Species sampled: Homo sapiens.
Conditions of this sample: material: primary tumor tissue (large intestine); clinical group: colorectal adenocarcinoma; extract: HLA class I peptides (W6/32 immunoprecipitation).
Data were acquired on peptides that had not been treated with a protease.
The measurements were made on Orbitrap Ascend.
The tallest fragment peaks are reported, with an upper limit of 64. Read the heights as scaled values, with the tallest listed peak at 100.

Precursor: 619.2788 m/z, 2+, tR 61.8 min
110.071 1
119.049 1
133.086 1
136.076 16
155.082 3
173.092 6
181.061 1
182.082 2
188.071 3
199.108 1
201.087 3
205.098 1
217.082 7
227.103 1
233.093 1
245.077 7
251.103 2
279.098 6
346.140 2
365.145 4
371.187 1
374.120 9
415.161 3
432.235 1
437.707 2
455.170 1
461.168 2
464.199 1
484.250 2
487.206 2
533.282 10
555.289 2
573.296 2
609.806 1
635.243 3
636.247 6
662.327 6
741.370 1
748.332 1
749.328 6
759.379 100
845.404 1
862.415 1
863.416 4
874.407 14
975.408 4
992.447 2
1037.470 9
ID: EAYDPETRAW
Posterior probability: 0.99
Modified residues: none | Precursor mass error: +1.6 ppm | Share of listed intensity explained: 71% | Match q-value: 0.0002 | From protein: Kelch-like protein 21 (KLHL21, Q9UJP4) | Position in protein: 531-540 | Precursor neutral mass: 1236.543 Da | Residues the ladder does not order: E1-A2, R8-A9
Ions assigned:
  759.38 y(6)
  136.08 Imm-Y
  874.41 y(7)
  533.28 y(4)
  1037.47 y(8)
  662.33 y(5)
  279.10 internal YD
  173.09 a(2)
  201.09 b(2)
  461.17 b(4)-H2O
  346.14 b(3)-H2O
  251.10 internal YD-CO
  484.25 internal PETR
  437.71 y(7) 2+
  555.29 internal PETRA
  371.19 y(6)-H2O 2+
  741.37 y(6)-H2O
  205.10 y(1)
  432.24 y(3)
  199.11 internal PE-CO
  227.10 internal PE
Another precursor seems to contribute: DEELLGDGHSY/2 at m/z 617.77, with y(1) 182.08, b(2) 245.08, b(3) 374.12, b(4) 487.21, y(6) 635.24, y(7) 748.33